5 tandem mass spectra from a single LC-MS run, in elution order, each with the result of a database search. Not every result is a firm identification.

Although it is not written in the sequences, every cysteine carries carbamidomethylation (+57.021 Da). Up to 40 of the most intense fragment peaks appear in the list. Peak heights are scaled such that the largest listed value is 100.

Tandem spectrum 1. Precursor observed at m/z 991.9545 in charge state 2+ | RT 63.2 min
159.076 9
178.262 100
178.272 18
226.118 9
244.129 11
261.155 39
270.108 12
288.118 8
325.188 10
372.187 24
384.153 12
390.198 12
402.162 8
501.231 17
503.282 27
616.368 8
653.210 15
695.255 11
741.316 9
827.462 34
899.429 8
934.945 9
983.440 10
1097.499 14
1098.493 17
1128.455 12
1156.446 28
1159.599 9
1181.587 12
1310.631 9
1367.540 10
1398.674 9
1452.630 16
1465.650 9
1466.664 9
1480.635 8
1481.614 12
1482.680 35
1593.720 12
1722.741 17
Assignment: DATNVGDEGGFAPNILENK, carrying a sodium ion in place of a proton (+21.982 Da) at an undetermined site
Certainty: strong
Peak identities: a2+ (159.076), y2-NH3+ (244.129), y2+ (261.155), b3-H2O+ (270.108), b3+ (288.118), internal PNI (325.188), y3-H2O+ (372.187), b4-H2O+ (384.153), y3+ (390.198), b4+ (402.162), b5+ (501.231), y4+ (503.282), y5+ (616.368), y7+ (827.462), prec-NH3++ (983.440), a12+ (1128.455), b12+ (1156.446), y11+ (1159.599), y12+ (1310.631), b14+ (1367.540), a15+ (1452.630), y14-NH3+ (1465.650), y14-NH3+ M+1 (1466.664), b15+ (1480.635), y14+ (1482.680), b16+ (1593.720), b17+ (1722.741)

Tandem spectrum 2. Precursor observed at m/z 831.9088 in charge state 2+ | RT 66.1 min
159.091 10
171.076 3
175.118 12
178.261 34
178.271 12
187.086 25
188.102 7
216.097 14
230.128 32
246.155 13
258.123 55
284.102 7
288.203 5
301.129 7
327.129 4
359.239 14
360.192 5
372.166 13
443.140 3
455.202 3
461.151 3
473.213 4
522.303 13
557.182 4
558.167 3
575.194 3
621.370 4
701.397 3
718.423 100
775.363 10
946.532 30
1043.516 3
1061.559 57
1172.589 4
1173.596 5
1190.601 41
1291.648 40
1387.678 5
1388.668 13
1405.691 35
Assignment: AWNTEDDLPVYLAR
Certainty: very strong
From protein: Dihydropyrimidinase-related protein 1 (CRMP1, A0A2I3MUP5)
Peak identities: imm. W (159.091), y1+ (175.118), internal NT-CO (188.102), internal NT (216.097), a2+ (230.128), y2+ (246.155), b2+ (258.123), internal WN (301.129), y3+ (359.239), internal PVY (360.192), b3+ (372.166), b4-H2O+ (455.202), internal TEDD (461.151), b4+ (473.213), y4+ (522.303), y5+ (621.370), y6-NH3+ (701.397), y6+ (718.423), y8+ (946.532), y9+ (1061.559), y10-H2O+ (1172.589), y10-H2O+ M+1 (1173.596), y10+ (1190.601), y11+ (1291.648), y12-H2O+ (1387.678), y12-NH3+ (1388.668), y12+ (1405.691)

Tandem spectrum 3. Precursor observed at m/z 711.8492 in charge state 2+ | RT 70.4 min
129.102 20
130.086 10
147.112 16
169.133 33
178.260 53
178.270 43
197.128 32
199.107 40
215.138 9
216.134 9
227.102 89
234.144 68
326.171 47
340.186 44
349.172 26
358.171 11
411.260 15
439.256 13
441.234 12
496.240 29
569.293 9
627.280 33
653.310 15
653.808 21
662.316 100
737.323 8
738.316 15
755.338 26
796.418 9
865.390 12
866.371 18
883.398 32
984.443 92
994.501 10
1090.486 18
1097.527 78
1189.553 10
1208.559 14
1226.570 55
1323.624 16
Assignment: VPELTQQMFDSK
Certainty: very strong
From protein: Tubulin beta chain (TUBB2B, A0A8I5QZK9)
Peak identities: y1-H2O+ (129.102), y1-NH3+ (130.086), y1+ (147.112), a2+ (169.133), b2+ (197.128), internal PE-CO (199.107), internal LT (215.138), y2-H2O+ (216.134), internal PE (227.102), y2+ (234.144), b3+ (326.171), internal PEL (340.186), y3+ (349.172), internal TQQ (358.171), a4+ (411.260), b4+ (439.256), internal PELT (441.234), y4+ (496.240), internal PELTQ (569.293), y5+ (627.280), y11-H2O++ (653.310), y11-NH3++ (653.808), y11++ (662.316), y6-H2O+ (737.323), y6-NH3+ (738.316), y6+ (755.338), b7+ (796.418), y7-H2O+ (865.390), y7-NH3+ (866.371), y7+ (883.398), y8+ (984.443), y9+ (1097.527), b10+ (1189.553), y10-H2O+ (1208.559), y10+ (1226.570), y11+ (1323.624)

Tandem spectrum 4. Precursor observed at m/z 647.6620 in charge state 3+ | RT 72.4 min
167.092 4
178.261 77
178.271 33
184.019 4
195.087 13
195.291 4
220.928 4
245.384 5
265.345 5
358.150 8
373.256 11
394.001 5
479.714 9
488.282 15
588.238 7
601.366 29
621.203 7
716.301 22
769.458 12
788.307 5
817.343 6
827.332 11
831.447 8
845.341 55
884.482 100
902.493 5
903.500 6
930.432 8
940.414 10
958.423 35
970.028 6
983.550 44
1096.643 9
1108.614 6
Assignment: GHYTEGAELVDS[Dehydrated]VLDVVR
Certainty: moderate
Other contenders: GHYTEGAELVD[Dehydrated]SVLDVVR, very weak
The fragments leave the site open.
Peak identities for the first candidate: a2+ (167.092), b2+ (195.087), b3+ (358.150), y3+ (373.256), b9++ (479.714), y4+ (488.282), b5+ (588.238), y5+ (601.366), b7+ (716.301), y7+ (769.458), a8+ (817.343), b8-H2O+ (827.332), b8+ (845.341), y8+ (884.482), a9+ (930.432), b9-H2O+ (940.414), b9+ (958.423), y9+ (983.550), y10+ (1096.643)

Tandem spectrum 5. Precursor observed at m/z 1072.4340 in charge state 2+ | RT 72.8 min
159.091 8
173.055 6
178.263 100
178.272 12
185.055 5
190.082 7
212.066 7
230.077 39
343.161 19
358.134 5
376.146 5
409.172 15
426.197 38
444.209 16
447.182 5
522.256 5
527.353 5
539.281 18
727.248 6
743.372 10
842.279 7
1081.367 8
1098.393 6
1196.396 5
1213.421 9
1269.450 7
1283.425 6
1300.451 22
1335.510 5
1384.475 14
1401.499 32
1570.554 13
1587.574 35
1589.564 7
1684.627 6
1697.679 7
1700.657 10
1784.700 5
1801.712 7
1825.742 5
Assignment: DNLTLWTSDQQDEEAGEGN, carrying a sodium ion in place of a proton (+21.982 Da) at an undetermined site
Certainty: strong
From protein: Tyrosine 3-monooxygenase/tryptophan 5-monooxygenase activation protein eta (YWHAH, A9CB38)
Peak identities: imm. W (159.091), y2-NH3+ (173.055), y2+ (190.082), b2-H2O+ (212.066), b2+ (230.077), b3+ (343.161), y4-H2O+ (358.134), y4+ (376.146), b4-H2O+ (426.197), b4+ (444.209), y5+ (447.182), b5-H2O+ (539.281), y7+ (727.248), b6+ (743.372), y8+ (842.279), y10-NH3+ (1081.367), y10+ (1098.393), y11-NH3+ (1196.396), y11+ (1213.421), y12-NH3+ (1283.425), y12+ (1300.451), y13-NH3+ (1384.475), y13+ (1401.499), y14-NH3+ (1570.554), y14+ (1587.574), b14+ (1697.679), y15+ (1700.657), y16+ (1801.712), b16+ (1825.742)

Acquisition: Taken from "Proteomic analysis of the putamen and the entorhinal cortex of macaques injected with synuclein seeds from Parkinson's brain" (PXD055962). Recorded for this sample: organism: Papio (baboon). The peptides come from proteins digested with trypsin. Instrument used: Orbitrap Fusion Lumos. Fragmentation used: HCD.